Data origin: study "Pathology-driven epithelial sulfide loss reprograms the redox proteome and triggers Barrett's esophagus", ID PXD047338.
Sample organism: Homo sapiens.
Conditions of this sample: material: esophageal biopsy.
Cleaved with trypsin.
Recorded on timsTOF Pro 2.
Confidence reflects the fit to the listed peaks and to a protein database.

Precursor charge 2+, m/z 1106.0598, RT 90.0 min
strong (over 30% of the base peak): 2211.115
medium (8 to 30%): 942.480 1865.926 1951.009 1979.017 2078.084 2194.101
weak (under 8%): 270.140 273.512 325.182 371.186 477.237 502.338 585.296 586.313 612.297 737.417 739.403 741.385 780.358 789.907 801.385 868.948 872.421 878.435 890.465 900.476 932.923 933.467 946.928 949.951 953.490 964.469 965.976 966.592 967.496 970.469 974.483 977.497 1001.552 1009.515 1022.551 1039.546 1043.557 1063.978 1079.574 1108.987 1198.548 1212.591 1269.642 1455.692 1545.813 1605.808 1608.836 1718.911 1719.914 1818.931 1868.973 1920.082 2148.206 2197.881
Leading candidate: M[+15.9949]IPGGLSEAKPATPEIQEIVD (high, 95%)
Modified residues: oxidation on M1; Calculated monoisotopic mass: 2210.1141 Da; From protein: Cystatin-A (CSTA, P01040); Location: 1-21; Protein's organism: Homo sapiens; Neutral mass: 2210.105 Da; Cleavage: one end was not made by the enzyme
Ion assignments: {"y8": 942.480, "y19": 1951.009, "b6": 585.296, "b8": 801.385, "b9": 872.421, "b13": 1269.642, "b16": 1608.836, "b17 2+": 868.948, "b18": 1865.926, "b18 2+": 933.467, "b19": 1979.017, "b20": 2078.084, "b20 2+": 1039.546, "y17-NH3 2+": 890.465, "y19-NH3 2+": 967.496, "b11-H2O": 1079.574, "precursor": 2211.115}